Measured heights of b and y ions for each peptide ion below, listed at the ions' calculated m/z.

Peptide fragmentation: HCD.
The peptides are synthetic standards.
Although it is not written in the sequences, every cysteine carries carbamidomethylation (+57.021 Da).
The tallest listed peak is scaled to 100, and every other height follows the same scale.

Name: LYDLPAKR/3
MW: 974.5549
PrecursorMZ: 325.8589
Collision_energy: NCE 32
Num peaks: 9
175.119 36 y1
236.156 26 y4++
292.698 4 y5++
303.214 8 y2
374.251 21 y3
392.182 2 b3
471.304 100 y4
584.388 26 y5
699.415 21 y6

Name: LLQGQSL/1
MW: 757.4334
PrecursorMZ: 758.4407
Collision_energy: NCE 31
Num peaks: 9
132.102 18 y1
219.134 24 y2
227.175 64 b2
347.193 26 y3
355.234 100 b3
412.255 24 b4
532.273 43 y5
540.314 25 b5
627.346 32 b6

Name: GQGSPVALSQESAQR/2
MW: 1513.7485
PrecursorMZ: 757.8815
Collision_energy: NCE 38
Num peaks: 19
175.119 20 y1
186.087 47 b2
243.109 18 b3
303.178 4 y2
330.141 6 b4
374.215 8 y3
427.194 3 b5
461.247 30 y4
526.262 1 b6
590.289 16 y5
593.315 3 y11++
718.348 20 y6
805.380 86 y7
918.464 59 y8
989.501 100 y9
1088.569 21 y10
1185.622 91 y11
1272.654 5 y12
1329.676 18 y13

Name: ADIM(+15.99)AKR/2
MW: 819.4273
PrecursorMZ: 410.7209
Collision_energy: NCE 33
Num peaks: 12
175.119 100 y1
187.071 32 b2
261.147 25 y4++
300.155 15 b3
303.214 18 y2
317.689 58 y5++
374.251 97 y3
375.202 27 y6++
447.191 5 b4
521.286 90 y4
634.370 30 y5
749.397 13 y6

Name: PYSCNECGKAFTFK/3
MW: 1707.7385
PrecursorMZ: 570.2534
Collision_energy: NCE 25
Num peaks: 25
147.113 7 y1
261.123 15 b2
294.181 4 y2
348.155 3 b3
395.229 4 y3
399.729 1 y7++
479.744 5 y8++
508.186 1 b4
542.297 3 y4
544.266 2 y9++
584.232 2 b10++
601.287 4 y10++
613.334 7 y5
622.229 2 b5
657.766 2 b11++
681.302 11 y11++
708.290 2 b12++
724.818 100 y12++
741.429 1 y6
751.272 4 b6
781.824 2 b13++
798.451 5 y7
806.350 52 y13++
958.482 4 y8
1201.567 1 y10

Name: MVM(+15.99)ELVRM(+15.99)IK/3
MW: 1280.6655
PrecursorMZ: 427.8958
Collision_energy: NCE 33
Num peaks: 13
147.113 100 y1
204.120 14 y3++
231.116 16 b2
260.197 20 y2
388.247 20 y6++
407.232 20 y3
452.768 30 y7++
526.286 88 y8++
563.333 24 y4
575.820 46 y9++
662.402 26 y5
775.486 34 y6
904.528 32 y7

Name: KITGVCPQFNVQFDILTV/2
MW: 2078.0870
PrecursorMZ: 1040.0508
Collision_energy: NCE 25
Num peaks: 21
219.134 15 y2
242.186 4 b2
332.218 14 y3
343.234 6 b3
499.324 39 b5
622.826 7 b11++
659.354 43 b6
686.856 12 b12++
707.397 4 y6
760.390 11 b13++
817.903 90 b14++
835.456 7 y7
874.445 100 b15++
884.466 10 b8
930.987 81 b16++
981.511 64 b17++
1031.534 47 b9
1145.577 7 b10
1244.646 15 b11
1372.704 9 b12
1580.778 4 y13

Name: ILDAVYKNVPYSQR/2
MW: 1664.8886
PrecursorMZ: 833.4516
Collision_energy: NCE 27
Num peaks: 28
175.119 8 y1
227.175 9 b2
303.178 3 y2
342.202 22 b3
390.210 5 y3
413.239 37 b4
496.270 3 y8++
512.308 31 b5
553.273 4 y4
577.801 15 y9++
627.336 9 y10++
650.326 100 y5
662.854 52 y11++
675.371 15 b6
720.367 46 y12++
749.394 27 y6
776.910 20 y13++
803.466 8 b7
863.437 85 y7
917.509 15 b8
991.532 52 y8
1016.578 37 b9
1154.595 87 y9
1253.664 15 y10
1276.694 2 b11
1324.701 4 y11
1439.728 9 y12
1491.784 2 b13

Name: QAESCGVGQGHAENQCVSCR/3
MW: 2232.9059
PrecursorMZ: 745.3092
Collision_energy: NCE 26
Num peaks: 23
175.119 1 y1
200.103 11 b2
329.146 8 b3
416.178 6 b4
422.182 10 y3
521.250 6 y4
630.764 6 y10++
659.275 17 y11++
681.281 11 y5
723.304 7 y12++
732.298 1 b7
751.815 100 y13++
801.349 17 y14++
809.339 4 y6
829.860 72 y15++
909.875 33 y16++
923.382 9 y7
953.391 50 y17++
1017.912 43 y18++
1052.425 8 y8
1053.431 13 y19++
1123.462 10 y9
1317.542 1 y11

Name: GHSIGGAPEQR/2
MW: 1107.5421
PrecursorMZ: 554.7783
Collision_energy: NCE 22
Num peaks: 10
195.088 90 b2
282.120 40 b3
395.204 30 b4
452.225 20 b5
529.273 30 y4
580.284 30 b7
657.331 20 y6
714.353 80 y7
827.437 40 y8
914.469 100 y9

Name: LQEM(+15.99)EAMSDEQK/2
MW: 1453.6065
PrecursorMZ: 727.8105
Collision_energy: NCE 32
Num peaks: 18
147.113 18 y1
242.150 100 b2
275.171 20 y2
371.193 29 b3
404.214 16 y3
518.228 7 b4
519.241 21 y4
542.718 5 y9++
606.273 65 y5
647.271 4 b5
671.268 5 y11++
718.308 5 b6
737.313 58 y6
808.351 59 y7
849.348 4 b7
937.393 47 y8
1084.429 36 y9
1213.471 82 y10

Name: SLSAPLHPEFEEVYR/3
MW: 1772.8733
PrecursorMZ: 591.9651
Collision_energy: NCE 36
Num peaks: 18
175.119 8 y1
201.123 24 b2
288.155 3 b3
338.182 3 y2
437.251 6 y3
534.753 7 y8++
566.293 7 y4
603.283 13 y9++
695.336 3 y5
708.351 9 y11++
743.870 2 y12++
787.386 4 y13++
842.404 12 y6
971.447 7 y7
1068.500 100 y8
1205.559 9 y9
1318.643 3 y10
1415.695 1 y11

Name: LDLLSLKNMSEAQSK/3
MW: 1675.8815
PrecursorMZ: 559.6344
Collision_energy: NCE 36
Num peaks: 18
147.113 69 y1
229.118 100 b2
234.145 62 y2
342.202 36 b3
362.203 7 y3
433.241 24 y4
511.750 29 y9++
562.283 18 y5
568.292 9 y10++
611.808 27 y11++
649.315 38 y6
668.350 24 y12++
724.893 16 y13++
780.356 22 y7
782.406 9 y14++
894.399 55 y8
1022.494 42 y9
1222.610 9 y11

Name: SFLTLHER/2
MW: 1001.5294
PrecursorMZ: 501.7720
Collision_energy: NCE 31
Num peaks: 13
175.119 16 y1
235.108 78 b2
277.656 6 y4++
304.162 11 y2
328.180 17 y5++
348.192 11 b3
384.722 36 y6++
441.220 41 y3
449.239 9 b4
458.256 9 y7++
554.305 42 y4
655.352 100 y5
768.436 75 y6